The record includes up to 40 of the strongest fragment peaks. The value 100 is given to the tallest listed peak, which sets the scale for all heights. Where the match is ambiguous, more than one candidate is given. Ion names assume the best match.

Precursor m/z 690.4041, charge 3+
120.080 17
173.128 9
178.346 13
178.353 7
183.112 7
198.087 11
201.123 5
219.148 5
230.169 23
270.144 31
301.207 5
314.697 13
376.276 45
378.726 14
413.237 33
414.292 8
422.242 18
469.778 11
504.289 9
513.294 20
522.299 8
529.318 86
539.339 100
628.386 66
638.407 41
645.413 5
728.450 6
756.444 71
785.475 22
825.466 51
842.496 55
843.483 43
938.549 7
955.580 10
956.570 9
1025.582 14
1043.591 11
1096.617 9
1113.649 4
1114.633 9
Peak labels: y1 +K(tmt) 376.276, y2 +Y 539.339, y3 +V 638.407, y4 +F 785.475, y5 +G 842.496, y6 +L 955.580, y8 +SA 1113.649, b1 +(tmt)-A 301.207, b2 +L 414.292, b3 +D 529.318, b4 +V 628.386, b5 +Q 756.444, b6 +S 843.483, b8 +LS 1043.591, b9 +A 1114.633, y5-NH3²⁺ 413.237, y6-NH3²⁺ 469.778, b6-H2O 825.466, b7-H2O 938.549, b8-H2O 1025.582, b9-H2O 1096.617, a5 728.450, internal SL-CO 173.128, internal SL-H2O 183.112, internal SL 201.123, Imm-F 120.080, cleaved tag 230.169
Candidate sequences: {"(tmt)-ALDVQSLSALGFVYK(tmt)": "secure, 99%"}
Chemical formula: C91[13C]8H159N19[15N]2O26
Calculated monoisotopic mass: 2068.1974 Da
Bond coverage: 14 of 14
Taxon: Homo sapiens
Measured neutral mass: 2068.190 Da
Residues whose order the peaks leave open: none

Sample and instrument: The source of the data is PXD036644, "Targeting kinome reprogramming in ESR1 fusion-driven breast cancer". Species in the dataset: Homo sapiens and Mus musculus. Conditions of this sample: material: patient-derived xenograft tumor; clinical group: ER-positive breast cancer; fraction: 04. Cleaved with trypsin. The fragmentation method was HCD, and the measurements were made on LTQ Orbitrap.